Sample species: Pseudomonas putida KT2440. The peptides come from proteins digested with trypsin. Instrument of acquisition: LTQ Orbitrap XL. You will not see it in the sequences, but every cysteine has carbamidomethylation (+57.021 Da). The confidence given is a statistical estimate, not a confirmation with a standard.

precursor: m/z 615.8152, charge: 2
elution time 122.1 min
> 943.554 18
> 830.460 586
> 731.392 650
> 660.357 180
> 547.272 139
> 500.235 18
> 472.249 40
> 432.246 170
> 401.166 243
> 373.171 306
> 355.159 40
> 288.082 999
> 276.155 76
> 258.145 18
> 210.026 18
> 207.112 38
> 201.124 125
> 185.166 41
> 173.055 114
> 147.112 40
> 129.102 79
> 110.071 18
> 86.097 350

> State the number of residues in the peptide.
A total of 12 residues.

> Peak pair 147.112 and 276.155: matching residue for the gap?
The spacing comes out at 129.043. That corresponds to glutamate (E), residue mass 129.043.

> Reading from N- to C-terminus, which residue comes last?
Lysine, symbol K.

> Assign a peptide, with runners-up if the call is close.
N[Deamidated]GDIVAIDGVEK 0.98

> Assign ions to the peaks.
147.11 y1, 276.16 y2, 432.25 y4, 547.27 y5, 660.36 y6, 731.39 y7, 830.46 y8, 173.06 b2, 288.08 b3, 401.17 b4, 500.24 b5, 129.10 y1-18, 258.15 y2-18, 373.17 a4, 86.10 immonium L/I

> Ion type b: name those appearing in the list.
b2, b3, b4 and b5.

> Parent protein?
Argininosuccinate synthase (argG, P59604), residues 228 to 239.

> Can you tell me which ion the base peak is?
m/z 288.082 = b3; the first 3 residues (NGD), charge 1+.